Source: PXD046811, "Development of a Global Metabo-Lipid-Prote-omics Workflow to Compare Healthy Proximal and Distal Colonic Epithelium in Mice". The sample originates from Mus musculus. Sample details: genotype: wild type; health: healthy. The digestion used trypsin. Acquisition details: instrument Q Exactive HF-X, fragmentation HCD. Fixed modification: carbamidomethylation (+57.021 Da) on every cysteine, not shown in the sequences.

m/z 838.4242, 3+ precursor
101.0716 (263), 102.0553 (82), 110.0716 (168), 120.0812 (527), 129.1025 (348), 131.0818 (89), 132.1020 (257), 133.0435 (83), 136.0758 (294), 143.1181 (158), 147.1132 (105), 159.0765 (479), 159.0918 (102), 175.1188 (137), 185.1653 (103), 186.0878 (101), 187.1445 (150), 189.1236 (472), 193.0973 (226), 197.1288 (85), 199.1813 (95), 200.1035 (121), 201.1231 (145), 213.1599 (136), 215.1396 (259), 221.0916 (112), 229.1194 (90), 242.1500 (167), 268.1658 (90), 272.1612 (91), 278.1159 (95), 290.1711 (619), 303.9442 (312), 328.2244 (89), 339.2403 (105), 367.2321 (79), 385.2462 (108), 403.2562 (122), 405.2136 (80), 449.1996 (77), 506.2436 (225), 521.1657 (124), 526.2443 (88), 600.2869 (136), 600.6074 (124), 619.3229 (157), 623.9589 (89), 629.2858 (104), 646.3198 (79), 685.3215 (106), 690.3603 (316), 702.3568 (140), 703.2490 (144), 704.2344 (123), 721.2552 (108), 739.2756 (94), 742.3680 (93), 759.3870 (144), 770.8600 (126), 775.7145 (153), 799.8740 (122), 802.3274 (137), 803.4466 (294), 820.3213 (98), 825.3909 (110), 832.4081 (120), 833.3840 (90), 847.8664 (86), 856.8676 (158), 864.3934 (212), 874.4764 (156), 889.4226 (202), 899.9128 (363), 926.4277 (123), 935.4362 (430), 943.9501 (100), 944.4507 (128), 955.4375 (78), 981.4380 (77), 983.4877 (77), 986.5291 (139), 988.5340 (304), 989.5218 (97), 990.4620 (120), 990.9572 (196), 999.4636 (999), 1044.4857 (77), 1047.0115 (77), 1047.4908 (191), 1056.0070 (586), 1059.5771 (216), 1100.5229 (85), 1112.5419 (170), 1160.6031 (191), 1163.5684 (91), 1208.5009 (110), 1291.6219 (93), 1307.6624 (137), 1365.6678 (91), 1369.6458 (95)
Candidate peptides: {"GYPAHTEEDKQIQTEAAQLLTGL": 0.99}
Modified residues: none
Chemical formula: C109H173N29O39
Monoisotopic mass: 2512.2445 Da
Matched intensity: 40%
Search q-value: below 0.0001
Protein's organism: Mus musculus
Marked peaks: b18²⁺ = 999.4636, y3 = 290.1711, b19²⁺ = 1056.0070, y2 = 189.1236, b17²⁺ = 935.4362, b16²⁺ = 899.9128, imm Y = 136.0758, imm Q = 101.0716, y1 = 132.1020, a2 = 193.0973, b15²⁺ = 864.3934, b18-NH3²⁺ = 990.9572, b19-NH3²⁺ = 1047.4908, b20²⁺ = 1112.5419, imm H = 110.0716, b17-H2O²⁺ = 926.4277, y4 = 403.2562, b14²⁺ = 799.8740, prec-H2O³⁺ = 832.4081, b18-H2O²⁺ = 990.4620, b2 = 221.0916, y4-H2O = 385.2462, b12²⁺ = 685.3215, b12 = 1369.6458, y3-H2O = 272.1612, internal LLT = 328.2244, b5 = 526.2443, imm E = 102.0553, b19-H2O²⁺ = 1047.0115